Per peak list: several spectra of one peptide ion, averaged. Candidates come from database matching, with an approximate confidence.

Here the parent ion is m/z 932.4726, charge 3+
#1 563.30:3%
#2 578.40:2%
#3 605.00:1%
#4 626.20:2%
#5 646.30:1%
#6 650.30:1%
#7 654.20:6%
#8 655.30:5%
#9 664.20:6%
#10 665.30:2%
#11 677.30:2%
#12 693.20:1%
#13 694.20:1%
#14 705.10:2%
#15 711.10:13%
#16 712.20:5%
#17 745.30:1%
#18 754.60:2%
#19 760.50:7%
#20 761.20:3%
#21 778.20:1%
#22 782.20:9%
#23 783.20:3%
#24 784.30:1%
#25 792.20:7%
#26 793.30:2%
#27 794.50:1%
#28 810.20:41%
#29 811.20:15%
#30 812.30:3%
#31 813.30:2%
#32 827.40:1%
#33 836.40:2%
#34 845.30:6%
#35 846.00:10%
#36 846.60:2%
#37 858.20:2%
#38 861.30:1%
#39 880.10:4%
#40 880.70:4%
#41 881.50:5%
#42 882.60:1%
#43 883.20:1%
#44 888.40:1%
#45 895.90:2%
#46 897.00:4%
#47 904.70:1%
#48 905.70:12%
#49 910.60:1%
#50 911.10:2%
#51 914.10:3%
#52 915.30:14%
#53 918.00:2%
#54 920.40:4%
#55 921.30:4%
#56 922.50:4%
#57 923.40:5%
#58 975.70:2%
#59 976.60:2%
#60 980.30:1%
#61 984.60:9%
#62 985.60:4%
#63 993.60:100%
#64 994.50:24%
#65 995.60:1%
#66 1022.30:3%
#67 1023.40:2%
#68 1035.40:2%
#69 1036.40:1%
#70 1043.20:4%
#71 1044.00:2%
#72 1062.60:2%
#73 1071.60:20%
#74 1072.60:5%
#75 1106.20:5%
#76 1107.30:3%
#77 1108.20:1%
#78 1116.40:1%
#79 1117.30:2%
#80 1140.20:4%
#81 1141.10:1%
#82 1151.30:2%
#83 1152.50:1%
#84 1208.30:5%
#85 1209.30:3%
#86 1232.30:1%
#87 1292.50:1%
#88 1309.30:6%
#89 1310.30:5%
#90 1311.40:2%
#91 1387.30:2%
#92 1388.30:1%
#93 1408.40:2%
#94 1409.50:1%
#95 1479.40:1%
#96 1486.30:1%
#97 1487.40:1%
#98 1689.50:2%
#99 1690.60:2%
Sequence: Q(-17.03)IYEHGVPQAPLAVTGETEKTGTMVR, probability 0.99
Modified residues: cyclisation to pyroglutamate on Q1 | Elemental formula: C122H195N33O40S | Explained intensity: 58% | Backbone bonds with an ion: 12 of 25 | From protein: DNA gyrase subunit B (gyrB, P0AES6) | Location: 143-168 | Species: Escherichia coli
Interpreted peaks:
m/z 993.60: y19++
m/z 810.20: b7
m/z 1071.60: y21++
m/z 811.20: b7 13C
m/z 711.10: b6
m/z 984.60: y19-H2O++
m/z 782.20: a7
m/z 1309.30: y12
m/z 654.20: b5
m/z 845.30: y16++
m/z 664.20: y6
m/z 1106.20: b10
m/z 1208.30: y11
m/z 1310.30: y12 13C
m/z 712.20: b6 13C
m/z 880.70: y17++
m/z 1043.20: y20++
m/z 921.30: y8
m/z 1140.20: y22++
m/z 1022.30: y9
m/z 1107.30: b10 13C
m/z 1209.30: y11 13C
m/z 1408.40: y13
m/z 665.30: y6 13C
m/z 1023.40: y9 13C
m/z 1409.50: y13 13C

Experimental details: The sample comes from Escherichia coli. Precursors were fragmented using CID. Fragment tolerance: 0.5 m/z.